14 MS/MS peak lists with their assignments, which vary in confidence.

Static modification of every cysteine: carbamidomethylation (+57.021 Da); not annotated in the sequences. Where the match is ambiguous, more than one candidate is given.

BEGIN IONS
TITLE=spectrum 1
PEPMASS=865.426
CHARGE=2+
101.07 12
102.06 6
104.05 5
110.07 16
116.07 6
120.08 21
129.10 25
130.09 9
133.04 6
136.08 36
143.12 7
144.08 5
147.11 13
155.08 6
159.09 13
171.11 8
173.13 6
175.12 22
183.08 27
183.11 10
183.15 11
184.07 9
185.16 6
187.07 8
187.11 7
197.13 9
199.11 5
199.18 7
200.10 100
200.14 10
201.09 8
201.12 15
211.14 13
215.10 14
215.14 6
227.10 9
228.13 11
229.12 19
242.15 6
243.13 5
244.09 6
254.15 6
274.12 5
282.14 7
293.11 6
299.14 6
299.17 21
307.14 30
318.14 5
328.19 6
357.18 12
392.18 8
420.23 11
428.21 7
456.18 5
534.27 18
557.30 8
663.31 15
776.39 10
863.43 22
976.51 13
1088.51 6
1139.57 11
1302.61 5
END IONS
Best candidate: AQVEYYLSLENLCK
Reliability: high, 99%
Alternatives: -
Monoisotopic mass: 1728.8393 Da
From protein: HTH La-type RNA-binding domain-containing protein (NCU02720, Q7SGC9)
Protein positions: 587-600
Neutral mass: 1728.837 Da
Peak annotations: 200.10 [b2]; 136.08 [Imm-Y]; 307.14 [y2]; 183.08 [b2-NH3]; 129.10 [y1-H2O]; 863.43 [y7]; 299.17 [b3]; 229.12 [int. VE]; 534.27 [y4]; 201.12 [int. LS]; 663.31 [y5]; 976.51 [y8]; 147.11 [y1]; 357.18 [int. QVE]; 101.07 [Imm-Q]; 228.13 [int. QV]; 1139.57 [y9]; 420.23 [y3]; 200.14 [int. QV-CO]; 776.39 [y6]; 183.11 [int. LS-H2O]; 130.09 [y1-NH3]; 392.18 [int. VEY]; 428.21 [b4]; 282.14 [b3-NH3]; 133.04 [Imm-C(cam)]; 102.06 [Imm-E]; 215.14 [int. LE-CO]; 173.13 [int. LS-CO]; 244.09 [int. EN]; 293.11 [int. EY]; 456.18 [int. EYY]; 274.12 [int. LC]; 243.13 [int. LE]

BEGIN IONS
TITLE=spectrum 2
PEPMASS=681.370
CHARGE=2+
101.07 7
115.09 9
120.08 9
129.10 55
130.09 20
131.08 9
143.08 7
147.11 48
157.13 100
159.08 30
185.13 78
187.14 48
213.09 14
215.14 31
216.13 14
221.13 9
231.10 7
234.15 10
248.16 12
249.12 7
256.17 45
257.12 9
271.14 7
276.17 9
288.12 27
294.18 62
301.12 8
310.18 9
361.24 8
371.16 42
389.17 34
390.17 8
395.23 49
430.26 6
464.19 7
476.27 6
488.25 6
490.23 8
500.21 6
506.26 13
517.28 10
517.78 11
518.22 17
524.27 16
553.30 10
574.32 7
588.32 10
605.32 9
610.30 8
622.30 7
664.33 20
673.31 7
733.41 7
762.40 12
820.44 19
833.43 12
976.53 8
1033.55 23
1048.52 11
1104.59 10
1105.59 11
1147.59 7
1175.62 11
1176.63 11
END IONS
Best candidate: TIVSQASTSGPVSK
Reliability: high, 99%
Alternatives: -
Monoisotopic mass: 1360.7198 Da
From protein: Transcription factor Iwr1 domain-containing protein (NCU06248, Q7SBQ9)
Protein positions: 120-133
Neutral mass: 1360.725 Da
Peak annotations: 129.10 [y1-H2O]; 147.11 [y1]; 187.14 [a2]; 215.14 [b2]; 130.09 [y1-NH3]; 216.13 [y2-H2O]; 762.40 [y8]; 833.43 [y9]; 1048.52 [y11]; 234.15 [y2]; 1147.59 [y12]; 574.32 [y6]; 101.07 [Imm-Q]; 430.26 [y4]

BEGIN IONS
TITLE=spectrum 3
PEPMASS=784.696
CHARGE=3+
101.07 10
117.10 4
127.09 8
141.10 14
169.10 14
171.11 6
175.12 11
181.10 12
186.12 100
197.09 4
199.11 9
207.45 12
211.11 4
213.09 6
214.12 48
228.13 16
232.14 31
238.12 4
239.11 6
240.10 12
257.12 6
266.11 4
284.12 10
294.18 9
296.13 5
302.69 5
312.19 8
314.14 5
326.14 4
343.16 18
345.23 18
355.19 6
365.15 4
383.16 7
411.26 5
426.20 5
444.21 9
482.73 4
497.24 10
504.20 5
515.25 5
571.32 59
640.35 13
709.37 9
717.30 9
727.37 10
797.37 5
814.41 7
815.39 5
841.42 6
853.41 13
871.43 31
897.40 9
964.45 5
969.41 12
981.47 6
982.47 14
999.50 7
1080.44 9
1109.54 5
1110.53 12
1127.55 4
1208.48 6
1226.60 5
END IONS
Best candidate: NVETASDPTIVQQGSSS(ph)PELGR
Reliability: fairly high, 95%
Alternatives: -
Monoisotopic mass: 2351.0642 Da
From protein: Uncharacterized protein (NCU01283, V5IMD1)
Protein positions: 1226-1247
Neutral mass: 2351.066 Da
Peak annotations: 186.12 [a2]; 571.32 [y5]; 214.12 [b2]; 871.43 [y9-H3PO4]; 232.14 [y2]; 343.16 [b3]; 345.23 [y3]; 228.13 [int. VQ]; 640.35 [y6-H3PO4]; 1110.53 [b11-NH3]; 181.10 [int. PT-H2O]; 969.41 [y9]; 175.12 [y1]; 101.07 [Imm-Q]; 497.24 [b5-H2O]; 727.37 [y7-H3PO4]; 294.18 [int. PTI-H2O]; 717.30 [b7]; 199.11 [int. PT]; 1080.44 [y10-NH3]; 897.40 [b9-H2O]; 444.21 [b4]; 312.19 [int. PTI]; 999.50 [y10-H3PO4]; 814.41 [y8-H3PO4]; 213.09 [int. DP]; 257.12 [int. QQ]; 171.11 [int. LG]; 411.26 [int. PTIV]; 426.20 [b4-H2O]; 1226.60 [y12-H3PO4]; 515.25 [b5]; 197.09 [b2-NH3]; 1127.55 [b11]; 326.14 [b3-NH3]

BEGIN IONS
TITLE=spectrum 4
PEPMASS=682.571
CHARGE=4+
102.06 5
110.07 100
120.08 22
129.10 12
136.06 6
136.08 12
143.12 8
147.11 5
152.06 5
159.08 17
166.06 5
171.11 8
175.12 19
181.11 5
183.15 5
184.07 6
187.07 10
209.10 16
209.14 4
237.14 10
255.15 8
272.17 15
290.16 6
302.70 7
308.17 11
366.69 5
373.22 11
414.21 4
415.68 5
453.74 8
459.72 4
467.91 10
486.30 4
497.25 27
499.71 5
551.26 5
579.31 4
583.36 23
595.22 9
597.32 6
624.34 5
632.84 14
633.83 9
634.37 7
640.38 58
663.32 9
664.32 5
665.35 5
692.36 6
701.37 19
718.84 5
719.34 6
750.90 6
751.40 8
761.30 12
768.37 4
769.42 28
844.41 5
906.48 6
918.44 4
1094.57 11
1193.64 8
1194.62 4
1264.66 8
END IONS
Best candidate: DAART(ph)PS(ph)PTGIVHAVSTHEGPITPR
Reliability: fairly high, 95%
Alternatives: -
Monoisotopic mass: 2726.2579 Da
From protein: RING-type E3 ubiquitin transferase (NCU06269, Q7SB71)
Protein positions: 719-743
Neutral mass: 2726.255 Da
Peak annotations: 110.07 [Imm-H]; 640.38 [y6]; 769.42 [y7]; 497.25 [b5-H3PO4]; 583.36 [y5]; 175.12 [y1]; 701.37 [y13 2+]; 159.08 [a2]; 209.10 [int. HA]; 272.17 [y2]; 632.84 [y12 2+]; 761.30 [b7-H3PO4]; 1094.57 [y10]; 373.22 [y3]; 308.17 [int. VHA]; 187.07 [b2]; 237.14 [int. VH]; 467.91 [y13 3+]; 595.22 [b5]; 255.15 [y2-NH3]; 453.74 [y8 2+]; 171.11 [int. GI]; 143.12 [int. GI-CO]; 1264.66 [y12]; 751.40 [y7-H2O]; 1193.64 [y11]; 750.90 [y14 2+]; 692.36 [y13-H2O 2+]; 906.48 [y8]; 597.32 [y11 2+]; 718.84 [b14-H3PO4 2+]; 102.06 [Imm-E]; 181.11 [int. HA-CO]; 486.30 [y4]; 768.37 [b15-H3PO4 2+]; 414.21 [b4]; 209.14 [int. VH-CO]

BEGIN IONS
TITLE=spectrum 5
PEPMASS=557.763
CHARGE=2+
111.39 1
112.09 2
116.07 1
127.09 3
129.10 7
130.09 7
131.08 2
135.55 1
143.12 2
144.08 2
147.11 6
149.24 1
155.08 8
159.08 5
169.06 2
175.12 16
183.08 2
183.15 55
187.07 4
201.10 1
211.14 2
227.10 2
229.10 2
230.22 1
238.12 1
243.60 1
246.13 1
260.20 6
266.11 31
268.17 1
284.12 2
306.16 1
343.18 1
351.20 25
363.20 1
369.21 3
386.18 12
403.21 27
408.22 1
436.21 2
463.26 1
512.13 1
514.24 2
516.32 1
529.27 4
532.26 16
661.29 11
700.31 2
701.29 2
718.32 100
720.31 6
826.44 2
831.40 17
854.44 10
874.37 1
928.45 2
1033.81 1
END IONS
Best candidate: EGPIGEEPMR
Reliability: high, 99%
Alternatives: -
Monoisotopic mass: 1113.5125 Da
From protein: Elongation factor 2 (cot-3, Q96X45)
Protein positions: 674-683
Neutral mass: 1113.511 Da
Peak annotations: 718.32 [y6]; 183.15 [int. PI-CO]; 266.11 [b3-H2O]; 403.21 [y3]; 831.40 [y7]; 175.12 [y1]; 532.26 [y4]; 386.18 [y3-NH3]; 661.29 [y5]; 155.08 [int. GP]; 159.08 [a2]; 187.07 [b2]; 127.09 [int. GP-CO]; 211.14 [int. PI]; 284.12 [b3]; 169.06 [b2-H2O]; 514.24 [y4-H2O]; 701.29 [y6-NH3]; 700.31 [y6-H2O]; 928.45 [y8]; 229.10 [int. PM]; 227.10 [int. EP]; 436.21 [b5-H2O]; 112.09 [Imm-R-NH3]; 201.10 [int. PM-CO]; 306.16 [y2]

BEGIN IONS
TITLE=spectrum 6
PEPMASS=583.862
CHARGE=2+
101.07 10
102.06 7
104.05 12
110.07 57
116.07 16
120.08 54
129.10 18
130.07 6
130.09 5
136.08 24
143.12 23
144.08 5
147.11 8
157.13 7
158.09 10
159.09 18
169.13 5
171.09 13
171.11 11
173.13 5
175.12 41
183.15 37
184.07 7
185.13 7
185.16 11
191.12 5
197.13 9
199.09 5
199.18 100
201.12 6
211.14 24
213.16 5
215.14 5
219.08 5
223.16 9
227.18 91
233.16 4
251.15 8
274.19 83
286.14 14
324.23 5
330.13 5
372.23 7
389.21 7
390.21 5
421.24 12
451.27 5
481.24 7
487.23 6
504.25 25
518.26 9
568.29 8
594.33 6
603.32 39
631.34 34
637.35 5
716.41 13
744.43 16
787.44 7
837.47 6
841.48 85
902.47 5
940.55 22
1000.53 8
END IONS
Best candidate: IIVPIIEDVR
Reliability: high, 99%
Alternatives: -
Monoisotopic mass: 1165.7071 Da
From protein: Histidine biosynthesis trifunctional protein (his-3, P07685)
Protein positions: 463-472
Neutral mass: 1165.709 Da
Peak annotations: 199.18 [a2]; 227.18 [b2]; 841.48 [y7]; 274.19 [y2]; 175.12 [y1]; 183.15 [int. PI-CO]; 631.34 [y5]; 211.14 [int. PI]; 940.55 [y8]; 744.43 [y6]; 421.24 [y7 2+]; 185.16 [int. IV-CO]; 158.09 [y1-NH3]; 197.13 [int. VP]; 518.26 [y4]; 568.29 [int. PIIED]; 102.06 [Imm-E]; 389.21 [y3]; 324.23 [int. PII]; 169.13 [int. VP-CO]; 213.16 [int. IV]

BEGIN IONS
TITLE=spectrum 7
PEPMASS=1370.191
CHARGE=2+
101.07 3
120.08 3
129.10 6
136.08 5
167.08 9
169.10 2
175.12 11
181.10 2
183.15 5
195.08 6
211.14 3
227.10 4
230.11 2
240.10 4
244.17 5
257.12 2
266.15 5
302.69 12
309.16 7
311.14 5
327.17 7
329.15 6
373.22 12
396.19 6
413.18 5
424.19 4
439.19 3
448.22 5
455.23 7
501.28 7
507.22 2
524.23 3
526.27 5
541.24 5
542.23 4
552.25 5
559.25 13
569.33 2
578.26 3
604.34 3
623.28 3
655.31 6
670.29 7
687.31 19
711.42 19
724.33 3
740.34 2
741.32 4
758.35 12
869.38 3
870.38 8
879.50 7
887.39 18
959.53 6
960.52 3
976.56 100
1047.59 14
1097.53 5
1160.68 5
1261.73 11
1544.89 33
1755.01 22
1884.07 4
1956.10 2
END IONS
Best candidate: YS(ph)PTQQAEPIPSVTLAPPAPIQPTR
Reliability: fairly high, 85%
Alternatives: YSPT(ph)QQAEPIPSVTLAPPAPIQPTR [very low, 15%]
The peaks do not settle the modification site.
Monoisotopic mass: 2738.3680 Da
From protein: Nrm1 (NCU04927, Q7S3U0)
Protein positions: 387-411
Neutral mass: 2738.367 Da
Peak annotations, assuming the first: 976.56 [y9]; 1544.89 [y15]; 1755.01 [y17]; 711.42 [y6]; 687.31 [b6-H3PO4]; 887.39 [b8-H3PO4]; 1047.59 [y10]; 559.25 [b5-H3PO4]; 373.22 [y3]; 758.35 [b7-H3PO4]; 1261.73 [y12]; 175.12 [y1]; 327.17 [int. PTQ]; 455.23 [int. PTQQ]; 879.50 [y8]; 501.28 [y4]; 309.16 [int. PTQ-H2O]; 655.31 [int. PTQQAE]; 959.53 [y9-NH3]; 329.15 [int. QAE]; 1097.53 [b10-H3PO4]; 1160.68 [y11]; 311.14 [int. QAE-H2O]; 136.08 [Imm-Y]; 266.15 [int. APP]; 183.15 [int. PI-CO]; 526.27 [int. PTQQA]; 227.10 [int. EP]; 1884.07 [y18]; 101.07 [Imm-Q]; 211.14 [int. PI]; 604.34 [int. PPAPIQ]; 257.12 [int. QQ]; 169.10 [int. AP]; 230.11 [int. TQ]; 569.33 [int. PSVTLA]

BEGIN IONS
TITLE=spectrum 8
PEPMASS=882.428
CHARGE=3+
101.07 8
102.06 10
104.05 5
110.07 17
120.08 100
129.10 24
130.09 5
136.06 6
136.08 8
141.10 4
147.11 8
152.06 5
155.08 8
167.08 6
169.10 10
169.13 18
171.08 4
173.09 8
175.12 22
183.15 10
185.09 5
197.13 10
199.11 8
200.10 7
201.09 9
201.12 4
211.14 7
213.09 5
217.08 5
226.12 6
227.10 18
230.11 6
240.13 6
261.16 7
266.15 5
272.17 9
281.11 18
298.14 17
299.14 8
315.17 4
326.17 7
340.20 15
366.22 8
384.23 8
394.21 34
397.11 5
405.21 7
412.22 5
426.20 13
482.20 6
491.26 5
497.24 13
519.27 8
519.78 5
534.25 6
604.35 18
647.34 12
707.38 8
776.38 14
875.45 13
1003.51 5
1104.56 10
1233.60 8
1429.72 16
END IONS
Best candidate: TS(ph)AGIPLPEAQAPVETQVELETER
Reliability: fairly high, 85%
Alternatives: T(ph)SAGIPLPEAQAPVETQVELETER [very low, 15%]
The peaks do not settle the modification site.
Monoisotopic mass: 2644.2633 Da
From protein: BIR-domain-containing protein (NCU06621, Q7S9P5)
Protein positions: 540-563
Neutral mass: 2644.262 Da
Peak annotations, assuming the first: 175.12 [y1]; 298.14 [int. PEA]; 1429.72 [y12]; 776.38 [y6]; 875.45 [y7]; 426.20 [int. PEAQ]; 497.24 [int. PEAQA]; 647.34 [y5]; 1104.56 [y9]; 102.06 [Imm-E]; 1233.60 [y10]; 101.07 [Imm-Q]; 299.14 [b4-H3PO4]; 405.21 [y3]; 326.17 [int. PVE]; 534.25 [y4]; 397.11 [b4]; 1003.51 [y8]; 412.22 [b5-H3PO4]; 171.08 [b2-H3PO4]; 315.17 [y5-H2O 2+]

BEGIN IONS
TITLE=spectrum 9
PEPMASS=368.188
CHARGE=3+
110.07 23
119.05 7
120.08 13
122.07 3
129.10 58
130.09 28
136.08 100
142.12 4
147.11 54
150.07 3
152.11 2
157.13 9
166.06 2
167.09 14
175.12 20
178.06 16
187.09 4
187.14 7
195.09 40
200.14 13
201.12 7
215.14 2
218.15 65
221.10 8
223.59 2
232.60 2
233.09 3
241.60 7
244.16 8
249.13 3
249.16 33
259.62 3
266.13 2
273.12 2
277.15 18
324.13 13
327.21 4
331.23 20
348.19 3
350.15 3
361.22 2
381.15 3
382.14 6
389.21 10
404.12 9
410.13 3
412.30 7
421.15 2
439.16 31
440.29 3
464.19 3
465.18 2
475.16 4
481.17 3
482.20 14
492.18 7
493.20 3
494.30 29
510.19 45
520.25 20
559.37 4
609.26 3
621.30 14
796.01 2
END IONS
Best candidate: GHEDAVYLAK
Reliability: high, 99%
Alternatives: -
Monoisotopic mass: 1101.5455 Da
From protein: 14-3-3 family protein 7 (nfh-2, Q7RVK6)
Protein positions: 2-11
Neutral mass: 1101.542 Da
Peak annotations: 136.08 [Imm-Y]; 218.15 [y2]; 129.10 [y1-H2O]; 147.11 [y1]; 510.19 [b5]; 195.09 [b2]; 249.16 [int. YL-CO]; 439.16 [b4]; 494.30 [y4]; 130.09 [y1-NH3]; 110.07 [Imm-H]; 331.23 [y3]; 277.15 [int. YL]; 167.09 [a2]; 482.20 [a5]; 200.14 [y2-H2O]; 324.13 [b3]; 201.12 [y2-NH3]; 492.18 [b5-H2O]; 382.14 [int. HED]; 609.26 [b6]; 348.19 [int. YLA]; 421.15 [b4-H2O]

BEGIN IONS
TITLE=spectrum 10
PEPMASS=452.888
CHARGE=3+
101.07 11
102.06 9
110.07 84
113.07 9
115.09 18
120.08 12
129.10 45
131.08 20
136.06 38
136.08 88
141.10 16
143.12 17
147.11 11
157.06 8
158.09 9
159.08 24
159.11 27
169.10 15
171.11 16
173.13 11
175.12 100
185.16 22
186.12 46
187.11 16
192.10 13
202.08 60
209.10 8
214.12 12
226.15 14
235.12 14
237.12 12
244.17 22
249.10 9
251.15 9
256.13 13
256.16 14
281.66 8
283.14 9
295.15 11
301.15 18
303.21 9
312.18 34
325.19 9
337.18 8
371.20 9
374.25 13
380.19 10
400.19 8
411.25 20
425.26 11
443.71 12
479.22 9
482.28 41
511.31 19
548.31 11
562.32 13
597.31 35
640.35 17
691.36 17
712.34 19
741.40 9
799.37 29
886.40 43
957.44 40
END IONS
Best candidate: VSNVASSDDAVHR
Reliability: high, 99%
Alternatives: -
Monoisotopic mass: 1355.6430 Da
From protein: RNA polymerase I associated factor, A49-like protein (NCU06485, Q7RYI9)
Protein positions: 283-295
Neutral mass: 1355.642 Da
Peak annotations: 175.12 [y1]; 110.07 [Imm-H]; 202.08 [int. SN]; 186.12 [int. NV-CO]; 886.40 [y8]; 482.28 [y4]; 957.44 [y9]; 597.31 [y5]; 312.18 [y2]; 799.37 [y7]; 159.11 [a2]; 159.08 [int. AS]; 411.25 [y3]; 131.08 [int. AS-CO]; 712.34 [y6]; 301.15 [b3]; 143.12 [int. VA-CO]; 171.11 [int. VA]; 187.11 [b2]; 169.10 [b2-H2O]; 443.71 [y8 2+]; 214.12 [int. NV]; 295.15 [y2-NH3]; 283.14 [b3-H2O]; 158.09 [y1-NH3]; 479.22 [y9 2+]; 400.19 [y7 2+]

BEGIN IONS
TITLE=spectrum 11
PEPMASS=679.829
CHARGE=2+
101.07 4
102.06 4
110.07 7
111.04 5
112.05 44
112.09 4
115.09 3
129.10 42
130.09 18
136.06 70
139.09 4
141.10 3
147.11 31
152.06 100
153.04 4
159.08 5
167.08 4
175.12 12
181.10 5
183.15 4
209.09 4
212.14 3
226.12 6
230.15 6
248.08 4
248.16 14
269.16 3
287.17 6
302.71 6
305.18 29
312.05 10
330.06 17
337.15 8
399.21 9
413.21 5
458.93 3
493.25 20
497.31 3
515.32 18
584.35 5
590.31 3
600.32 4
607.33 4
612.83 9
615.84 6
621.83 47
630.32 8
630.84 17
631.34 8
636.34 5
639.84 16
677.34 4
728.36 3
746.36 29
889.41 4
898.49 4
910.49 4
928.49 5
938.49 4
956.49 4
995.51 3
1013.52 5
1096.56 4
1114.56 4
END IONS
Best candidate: (pyro)-QPQRPSS(ph)PLGTK
Reliability: high, 99%
Alternatives: -
Monoisotopic mass: 1357.6391 Da
From protein: Zinc finger PHD-type domain-containing protein (NCU09388, Q7SCV6)
Protein positions: 665-676
Neutral mass: 1357.643 Da
Peak annotations: 129.10 [y1-H2O]; 147.11 [y1]; 746.36 [b7-H3PO4]; 305.18 [y3]; 493.25 [b4]; 130.09 [y1-NH3]; 515.32 [y5]; 630.84 [parent-H3PO4 2+]; 248.16 [y2]; 337.15 [b3]; 230.15 [y2-H2O]; 287.17 [y3-H2O]; 1013.52 [b10-H3PO4]; 181.10 [a2]; 101.07 [Imm-Q]; 112.09 [Imm-R-NH3]; 677.34 [b6]; 956.49 [b9-H3PO4]; 1114.56 [b11-H3PO4]; 209.09 [b2]; 497.31 [y5-H2O]; 590.31 [b5]

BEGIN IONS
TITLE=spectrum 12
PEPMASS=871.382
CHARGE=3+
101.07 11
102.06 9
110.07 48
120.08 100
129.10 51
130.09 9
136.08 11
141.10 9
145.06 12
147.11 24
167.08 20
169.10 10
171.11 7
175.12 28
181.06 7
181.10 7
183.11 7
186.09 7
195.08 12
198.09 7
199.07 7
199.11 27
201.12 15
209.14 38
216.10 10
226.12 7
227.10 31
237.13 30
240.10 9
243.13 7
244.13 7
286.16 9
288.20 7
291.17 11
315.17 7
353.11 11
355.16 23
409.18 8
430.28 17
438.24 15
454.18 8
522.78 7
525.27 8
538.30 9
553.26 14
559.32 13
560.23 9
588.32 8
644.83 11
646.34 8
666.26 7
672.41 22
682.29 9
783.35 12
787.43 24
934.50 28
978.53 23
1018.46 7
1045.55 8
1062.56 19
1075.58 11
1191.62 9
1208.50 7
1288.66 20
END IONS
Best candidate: GQMHVETSSES(ph)APEQFDLEAALR
Reliability: low, 45%
Alternatives: GQMHVETSS(ph)ESAPEQFDLEAALR [very low, 25%]; GQMHVETS(ph)SESAPEQFDLEAALR [very low, 25%]
The peaks do not settle the modification site.
From protein: ATP-binding cassette transporter (NCU10009, Q7S0J7)
Protein positions: 92-114
Neutral mass: 2611.124 Da
Peak annotations, assuming the first: 120.08 [Imm-F]; 110.07 [Imm-H]; 209.14 [int. HV-CO]; 227.10 [int. PE]; 237.13 [int. HV]; 175.12 [y1]; 934.50 [y8]; 199.11 [int. PE-CO]; 787.43 [y7]; 355.16 [int. PEQ]; 672.41 [y6]; 1288.66 [y11]; 1062.56 [y9]; 430.28 [y4]; 553.26 [b5]; 559.32 [y5]; 783.35 [b7]; 644.83 [y11 2+]; 101.07 [Imm-Q]; 169.10 [int. AP]; 1191.62 [y10]; 102.06 [Imm-E]; 682.29 [b6]; 141.10 [int. AP-CO]; 454.18 [b4]; 1045.55 [y9-NH3]; 186.09 [b2]; 288.20 [y2]; 522.78 [y9-H2O 2+]

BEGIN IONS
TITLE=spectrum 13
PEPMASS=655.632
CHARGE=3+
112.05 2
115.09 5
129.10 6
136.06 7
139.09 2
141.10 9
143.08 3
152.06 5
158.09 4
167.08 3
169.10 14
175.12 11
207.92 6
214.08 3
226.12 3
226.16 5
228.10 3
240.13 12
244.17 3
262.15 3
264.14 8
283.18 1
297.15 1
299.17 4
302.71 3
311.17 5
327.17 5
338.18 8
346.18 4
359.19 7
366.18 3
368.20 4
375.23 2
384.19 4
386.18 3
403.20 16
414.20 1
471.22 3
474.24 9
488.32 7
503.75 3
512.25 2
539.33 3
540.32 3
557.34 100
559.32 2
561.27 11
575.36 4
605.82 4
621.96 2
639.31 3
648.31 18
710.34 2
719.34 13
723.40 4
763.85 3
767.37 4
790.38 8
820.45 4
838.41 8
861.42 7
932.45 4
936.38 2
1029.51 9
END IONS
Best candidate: SGSIS(ph)GPAAGAPAAAASSAGGGGR
Reliability: very low, 35%
Alternatives: S(ph)GSISGPAAGAPAAAASSAGGGGR [very low, 30%]; SGS(ph)ISGPAAGAPAAAASSAGGGGR [very low, 30%]
The peaks do not settle the modification site.
From protein: Mediator of RNA polymerase II transcription subunit 4 (MED4, Q7SA34)
Protein positions: 314-337
Neutral mass: 1963.874 Da
Peak annotations, assuming the first: 648.31 [y8]; 403.20 [y5]; 719.34 [y9]; 240.13 [int. PAA]; 175.12 [y1]; 561.27 [y7]; 474.24 [y6]; 1029.51 [y13]; 790.38 [y10]; 838.41 [b11-H3PO4]; 861.42 [y11]; 311.17 [int. APAA]; 327.17 [b4-H2O]; 158.09 [y1-NH3]; 932.45 [y12]; 346.18 [y4]; 767.37 [b10-H3PO4]; 639.31 [b8-H3PO4]; 214.08 [b3-H2O]; 471.22 [b6-H3PO4]; 386.18 [y5-NH3]; 226.12 [int. GPA]; 936.38 [b11]; 710.34 [b9-H3PO4]; 414.20 [b5-H3PO4]; 297.15 [int. GPAA]

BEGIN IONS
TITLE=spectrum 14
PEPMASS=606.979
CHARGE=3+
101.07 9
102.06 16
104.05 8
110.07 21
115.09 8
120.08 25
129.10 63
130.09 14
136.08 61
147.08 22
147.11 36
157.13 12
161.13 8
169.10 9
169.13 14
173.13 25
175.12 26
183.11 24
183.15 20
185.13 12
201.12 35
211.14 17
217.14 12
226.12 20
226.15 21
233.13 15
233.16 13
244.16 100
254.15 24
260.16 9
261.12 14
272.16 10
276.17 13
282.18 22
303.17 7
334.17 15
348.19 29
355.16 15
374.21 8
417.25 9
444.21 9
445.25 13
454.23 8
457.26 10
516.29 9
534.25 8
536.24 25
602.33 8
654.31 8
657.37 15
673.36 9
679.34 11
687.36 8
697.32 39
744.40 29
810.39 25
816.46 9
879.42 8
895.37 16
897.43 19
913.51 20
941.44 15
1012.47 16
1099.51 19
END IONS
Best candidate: YPLAYAPQEVAEKDPK
Reliability: fairly high, 90%
Alternatives: -
Monoisotopic mass: 1817.9200 Da
From protein: Glutathione S-transferase (gst-3, V5ILD3)
Protein positions: 43-58
Neutral mass: 1817.915 Da
Peak annotations: 244.16 [y2]; 129.10 [y1-H2O]; 136.08 [Imm-Y]; 147.11 [y1]; 348.19 [int. LAY]; 282.18 [int. PLA]; 226.15 [y2-H2O]; 102.06 [Imm-E]; 355.16 [int. PQE]; 233.13 [a2]; 130.09 [y1-NH3]; 261.12 [b2]; 445.25 [b4]; 679.34 [b6]; 101.07 [Imm-Q]; 444.21 [int. AEKD]; 417.25 [a4]; 687.36 [y6]; 454.23 [int. PQEV]; 374.21 [b3]; 654.31 [int. PQEVAE]

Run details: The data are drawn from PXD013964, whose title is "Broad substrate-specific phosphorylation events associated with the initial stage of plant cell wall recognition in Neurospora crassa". The biological material was derived from Neurospora crassa. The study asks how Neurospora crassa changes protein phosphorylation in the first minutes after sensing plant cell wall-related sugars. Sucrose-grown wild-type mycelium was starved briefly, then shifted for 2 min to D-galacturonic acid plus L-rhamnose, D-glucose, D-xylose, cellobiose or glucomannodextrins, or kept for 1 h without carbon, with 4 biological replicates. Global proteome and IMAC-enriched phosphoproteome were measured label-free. The proteins underwent trypsin digestion. Acquisition instrument: Q Exactive.